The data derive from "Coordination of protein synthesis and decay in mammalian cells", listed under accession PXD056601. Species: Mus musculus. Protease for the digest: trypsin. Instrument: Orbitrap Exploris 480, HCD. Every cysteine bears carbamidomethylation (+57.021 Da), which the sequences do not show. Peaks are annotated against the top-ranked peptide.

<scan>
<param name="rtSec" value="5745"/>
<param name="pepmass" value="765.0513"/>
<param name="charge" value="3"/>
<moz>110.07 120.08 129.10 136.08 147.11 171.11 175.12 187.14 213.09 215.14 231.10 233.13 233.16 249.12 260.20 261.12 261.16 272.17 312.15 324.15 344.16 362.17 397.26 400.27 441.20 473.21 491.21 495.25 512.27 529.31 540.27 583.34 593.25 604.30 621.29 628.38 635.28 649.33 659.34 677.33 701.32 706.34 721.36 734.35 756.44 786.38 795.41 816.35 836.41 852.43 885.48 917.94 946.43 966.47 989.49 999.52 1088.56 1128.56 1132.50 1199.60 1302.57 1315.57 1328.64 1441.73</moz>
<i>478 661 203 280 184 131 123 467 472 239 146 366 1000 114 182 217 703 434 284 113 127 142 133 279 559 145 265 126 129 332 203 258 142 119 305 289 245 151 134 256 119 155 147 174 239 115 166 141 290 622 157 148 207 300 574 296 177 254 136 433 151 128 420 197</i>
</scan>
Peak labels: 120.08 [imm. F], 136.08 [imm. Y], 175.12 [y1+], 213.09 [int TE-H2O], 231.10 [int TE], 233.13 [int PY-CO], 233.16 [a2+], 249.12 [int FT], 261.12 [int PY], 261.16 [b2+], 272.17 [y2+], 344.16 [int TPY-H2O], 362.17 [int TPY], 400.27 [y3+], 491.21 [int PYTE], 529.31 [y4+], 604.30 [int PYTEI], 628.38 [y5+], 721.36 [y12++], 756.44 [y6+], 836.41 [y14++], 885.48 [y7+], 917.94 [y15++], 966.47 [y16++], 999.52 [y8+], 1128.56 [y9+], 1199.60 [y10+], 1328.64 [y11+], 1441.73 [y12+]
Ranking:
1) LFTPYTEIEAENEQVEKPR, confident
Modified residues: none
Chemical formula: C102H157N25O35
Mass error: +2.0 ppm
Intensity explained: 53%
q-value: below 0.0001
Protein: Rab proteins geranylgeranyltransferase component A 1 (Chm, Q9QXG2)
Protein's organism: Mus musculus
Order not shown by the fragments: L1-F2, T6-E7